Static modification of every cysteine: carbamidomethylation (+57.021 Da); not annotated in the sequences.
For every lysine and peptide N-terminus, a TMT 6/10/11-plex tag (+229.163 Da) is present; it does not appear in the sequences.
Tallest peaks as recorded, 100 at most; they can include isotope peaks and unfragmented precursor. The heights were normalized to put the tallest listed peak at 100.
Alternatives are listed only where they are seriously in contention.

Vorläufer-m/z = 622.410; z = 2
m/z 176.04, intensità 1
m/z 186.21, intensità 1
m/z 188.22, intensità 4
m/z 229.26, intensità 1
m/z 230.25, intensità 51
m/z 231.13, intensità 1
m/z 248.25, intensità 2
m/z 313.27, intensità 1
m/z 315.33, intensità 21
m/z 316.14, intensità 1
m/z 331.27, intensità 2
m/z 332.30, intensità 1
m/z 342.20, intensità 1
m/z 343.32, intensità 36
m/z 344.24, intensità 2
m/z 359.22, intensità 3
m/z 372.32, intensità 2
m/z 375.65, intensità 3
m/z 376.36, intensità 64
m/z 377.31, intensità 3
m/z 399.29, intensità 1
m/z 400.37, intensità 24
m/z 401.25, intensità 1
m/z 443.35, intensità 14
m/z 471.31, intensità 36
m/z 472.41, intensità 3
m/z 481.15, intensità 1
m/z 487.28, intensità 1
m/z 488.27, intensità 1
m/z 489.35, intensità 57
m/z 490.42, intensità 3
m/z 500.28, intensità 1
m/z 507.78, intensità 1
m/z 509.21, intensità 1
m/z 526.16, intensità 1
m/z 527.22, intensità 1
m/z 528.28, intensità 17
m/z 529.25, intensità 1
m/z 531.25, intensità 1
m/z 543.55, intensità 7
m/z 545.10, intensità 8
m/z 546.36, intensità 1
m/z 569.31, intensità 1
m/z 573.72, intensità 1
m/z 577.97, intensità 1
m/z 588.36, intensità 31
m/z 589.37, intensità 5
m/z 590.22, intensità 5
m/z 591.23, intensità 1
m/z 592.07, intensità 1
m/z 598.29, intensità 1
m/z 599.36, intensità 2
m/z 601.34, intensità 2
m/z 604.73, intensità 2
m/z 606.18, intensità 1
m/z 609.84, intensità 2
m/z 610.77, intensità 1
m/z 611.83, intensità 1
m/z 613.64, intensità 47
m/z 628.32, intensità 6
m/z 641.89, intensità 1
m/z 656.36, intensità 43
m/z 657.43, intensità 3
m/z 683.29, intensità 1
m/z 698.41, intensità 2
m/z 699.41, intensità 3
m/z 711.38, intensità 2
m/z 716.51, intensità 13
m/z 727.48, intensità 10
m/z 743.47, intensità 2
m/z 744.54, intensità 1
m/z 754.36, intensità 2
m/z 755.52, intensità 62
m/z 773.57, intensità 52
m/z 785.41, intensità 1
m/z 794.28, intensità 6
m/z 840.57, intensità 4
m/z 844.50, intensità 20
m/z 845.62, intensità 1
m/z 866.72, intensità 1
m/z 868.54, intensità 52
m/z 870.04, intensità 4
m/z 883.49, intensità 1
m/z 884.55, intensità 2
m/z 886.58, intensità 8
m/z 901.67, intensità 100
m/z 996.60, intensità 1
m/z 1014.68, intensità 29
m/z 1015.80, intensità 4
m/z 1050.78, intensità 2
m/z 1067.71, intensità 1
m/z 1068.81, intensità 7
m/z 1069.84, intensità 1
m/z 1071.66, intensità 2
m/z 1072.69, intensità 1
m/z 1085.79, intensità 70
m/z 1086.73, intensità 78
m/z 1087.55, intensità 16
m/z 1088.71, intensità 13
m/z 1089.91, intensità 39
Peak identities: 376.36 = y1 +K, 489.35 = y2 +I, 588.36 = y3 +V, 716.51 = y4 +Q, 773.57 = y5 +G, 844.50 = y6 +A, 901.67 = y7 +G, 343.32 = b1 +L, 400.37 = b2 +G, 471.31 = b3 +A, 528.28 = b4 +G, 656.36 = b5 +Q, 755.52 = b6 +V, 868.54 = b7 +I, 359.22 = y1-NH3, 698.41 = y4-H2O, 699.41 = y4-NH3, 315.33 = a1, 443.35 = a3, 628.32 = a5, 727.48 = a6, 840.57 = a7, 613.64 = precursor-H2O++, 377.31 = y1 isotope, 401.25 = b2 isotope, 490.42 = y2 isotope, 529.25 = b4 isotope, 589.37 = y3 isotope, 657.43 = b5 isotope, 845.62 = y6 isotope
Suggested sequence: LGAGQVIK
Probability correct: 99%
Elemental formula: C51[13C]8H104N12[15N]2O14; Bond coverage: 7 of 7; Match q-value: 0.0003

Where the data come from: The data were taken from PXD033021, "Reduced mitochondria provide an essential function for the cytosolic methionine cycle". In terms of species, the sample is from Paratrimastix pyriformis. The sample: material: cells; tmt channels: differential centrifugation subcellular fractions (LOPIT). Digest: trypsin. Note that the data were acquired on Orbitrap Fusion with CID fragmentation. Expect fragment mass errors of up to 0.5 m/z.